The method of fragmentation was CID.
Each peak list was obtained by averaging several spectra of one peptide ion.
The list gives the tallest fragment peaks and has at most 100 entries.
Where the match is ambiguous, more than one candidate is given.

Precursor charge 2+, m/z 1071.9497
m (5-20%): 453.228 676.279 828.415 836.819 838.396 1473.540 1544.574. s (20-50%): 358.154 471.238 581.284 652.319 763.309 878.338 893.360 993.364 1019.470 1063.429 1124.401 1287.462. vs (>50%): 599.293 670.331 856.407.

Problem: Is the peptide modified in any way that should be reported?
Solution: None to report.

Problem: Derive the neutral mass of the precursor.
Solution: The expression (m/z − 1.00728) × 2 evaluates to 2141.885 Da.

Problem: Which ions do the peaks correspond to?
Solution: [(676.279, "y5"), (763.309, "y6"), (878.338, "y7"), (993.364, "y8"), (1124.401, "y9"), (1287.462, "y10"), (1473.540, "y11"), (1544.574, "y12"), (836.819, "y13^2"), (893.360, "y14^2"), (358.154, "b3"), (471.238, "b4"), (599.293, "b5"), (670.331, "b6"), (856.407, "b7"), (1019.470, "b8"), (453.228, "b4-18"), (581.284, "b5-18"), (652.319, "b6-18"), (838.396, "b7-18"), (828.415, "a7"), (1063.429, "precursor-17^2")]

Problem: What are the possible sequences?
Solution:
1) EEVIQAWYMDDSEEDQR | confident

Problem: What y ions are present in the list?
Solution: y5, y6, y7, y8, y9, y10, y11, y12, y13 and y14.

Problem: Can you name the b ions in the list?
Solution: b3, b4, b5, b6, b7 and b8.